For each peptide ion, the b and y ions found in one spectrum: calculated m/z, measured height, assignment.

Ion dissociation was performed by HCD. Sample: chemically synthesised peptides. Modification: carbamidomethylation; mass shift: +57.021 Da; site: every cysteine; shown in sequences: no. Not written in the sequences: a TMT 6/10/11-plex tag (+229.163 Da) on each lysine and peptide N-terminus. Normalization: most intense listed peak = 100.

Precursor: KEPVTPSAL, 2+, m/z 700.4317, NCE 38
- (132.102) 5 (y1)
- (203.139) 9 (y2)
- (290.171) 7 (y3)
- (387.224) 48 (y4)
- (456.800) 66 (b4++)
- (488.271) 10 (y5)
- (507.323) 100 (b5++)
- (555.850) 8 (b6++)
- (587.428) 19 (b1)
- (599.366) 62 (b7++)
- (634.884) 24 (b8++)
- (684.393) 3 (y7)
- (716.471) 31 (b2)
- (813.523) 6 (b3)
- (912.592) 25 (b4)
- (1013.640) 24 (b5)

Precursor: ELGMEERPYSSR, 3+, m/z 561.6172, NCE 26
- (175.119) 12 (y1)
- (262.151) 2 (y2)
- (305.153) 6 (y5++)
- (349.183) 2 (y3)
- (359.213) 4 (b1)
- (383.204) 16 (y6++)
- (447.725) 100 (y7++)
- (472.297) 2 (b2)
- (512.246) 2 (y4)
- (529.318) 7 (b3)
- (537.776) 22 (b7++)
- (606.277) 3 (y10++)
- (609.299) 21 (y5)
- (660.359) 7 (b4)
- (662.819) 8 (y11++)
- (667.834) 3 (b9++)
- (711.350) 6 (b10++)
- (754.866) 18 (b11++)
- (789.401) 45 (b5)
- (918.444) 5 (b6)

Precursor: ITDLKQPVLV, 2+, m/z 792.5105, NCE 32
- (231.170) 6 (y2)
- (343.254) 31 (b1)
- (427.292) 8 (y4)
- (444.302) 5 (b2)
- (513.350) 2 (y7++)
- (515.339) 13 (b5++)
- (559.329) 31 (b3)
- (579.368) 70 (b6++)
- (627.895) 21 (b7++)
- (672.413) 5 (b4)
- (677.429) 100 (b8++)
- (733.971) 63 (b9++)
- (912.608) 4 (y6)
- (1025.692) 14 (y7)
- (1029.671) 5 (b5)
- (1140.719) 4 (y8)
- (1157.729) 10 (b6)
- (1241.767) 11 (y9)

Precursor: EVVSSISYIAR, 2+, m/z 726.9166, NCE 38
- (175.119) 100 (y1)
- (246.156) 13 (y2)
- (359.213) 100 (b1)
- (458.281) 52 (b2)
- (522.303) 6 (y4)
- (557.350) 28 (b3)
- (609.336) 8 (y5)
- (644.382) 16 (b4)
- (722.420) 5 (y6)
- (731.414) 27 (b5)
- (809.452) 7 (y7)
- (844.498) 11 (b6)
- (896.484) 20 (y8)
- (931.530) 25 (b7)
- (995.552) 18 (y9)
- (1094.620) 25 (y10)
- (1207.677) 3 (b9)
- (1278.714) 5 (b10)

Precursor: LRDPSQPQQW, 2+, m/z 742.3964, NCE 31
- (205.097) 7 (y1)
- (333.156) 18 (y2)
- (343.254) 4 (b1)
- (399.737) 3 (b5++)
- (461.214) 2 (y3)
- (463.766) 29 (b6++)
- (499.355) 7 (b2)
- (512.293) 17 (b7++)
- (558.267) 48 (y4)
- (576.322) 71 (b8++)
- (614.382) 70 (b3)
- (640.351) 100 (b9++)
- (686.326) 2 (y5)
- (798.467) 11 (b5)
- (870.410) 22 (y7)
- (926.526) 89 (b6)
- (1023.578) 2 (b7)
- (1141.538) 7 (y9)
- (1151.637) 34 (b8)
- (1279.696) 6 (b9)

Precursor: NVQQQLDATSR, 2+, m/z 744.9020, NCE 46
- (175.119) 48 (y1)
- (262.151) 12 (y2)
- (344.213) 100 (b1)
- (363.199) 7 (y3)
- (434.236) 95 (y4)
- (443.282) 56 (b2)
- (549.263) 9 (y5)
- (571.340) 54 (b3)
- (662.347) 6 (y6)
- (699.399) 28 (b4)
- (790.405) 5 (y7)
- (827.457) 14 (b5)
- (918.464) 4 (y8)
- (940.541) 1 (b6)
- (1046.522) 4 (y9)
- (1055.568) 7 (b7)
- (1145.591) 3 (y10)